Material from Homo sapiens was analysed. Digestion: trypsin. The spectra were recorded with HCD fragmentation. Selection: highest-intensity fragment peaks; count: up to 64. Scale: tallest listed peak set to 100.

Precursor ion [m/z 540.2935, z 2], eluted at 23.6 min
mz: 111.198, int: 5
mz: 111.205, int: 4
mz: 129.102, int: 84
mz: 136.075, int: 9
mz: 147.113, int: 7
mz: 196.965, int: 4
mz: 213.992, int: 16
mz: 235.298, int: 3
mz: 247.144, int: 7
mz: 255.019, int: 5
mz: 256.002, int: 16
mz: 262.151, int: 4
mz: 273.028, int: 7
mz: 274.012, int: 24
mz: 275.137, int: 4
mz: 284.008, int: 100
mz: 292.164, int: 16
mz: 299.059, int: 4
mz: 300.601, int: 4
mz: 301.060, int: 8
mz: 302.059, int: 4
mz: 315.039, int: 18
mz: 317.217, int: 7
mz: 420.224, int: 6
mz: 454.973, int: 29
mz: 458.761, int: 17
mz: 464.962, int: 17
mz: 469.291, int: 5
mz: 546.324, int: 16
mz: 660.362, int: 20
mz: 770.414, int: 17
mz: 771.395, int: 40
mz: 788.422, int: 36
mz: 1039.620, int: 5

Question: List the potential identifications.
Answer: YKQNTQGLK
Chance of being right: 0.99

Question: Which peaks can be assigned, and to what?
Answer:
129.102  y1-H2O
771.395  y7-NH3
788.422  y7
660.362  y6
770.414  y7-H2O
458.761  y8^2
292.164  b2
546.324  y5
136.075  imm. Y
147.113  y1
317.217  y3
420.224  b3
275.137  b2-NH3

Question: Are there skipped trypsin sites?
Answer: 1, located after K2.

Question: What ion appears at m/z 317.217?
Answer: Ion: y3. m/z: 317.217. Corresponds to the last 3 residues (GLK), charge 1+.

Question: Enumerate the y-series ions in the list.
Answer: y1, y3, y5, y6, y7 and y8.

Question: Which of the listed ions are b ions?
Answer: b2 and b3.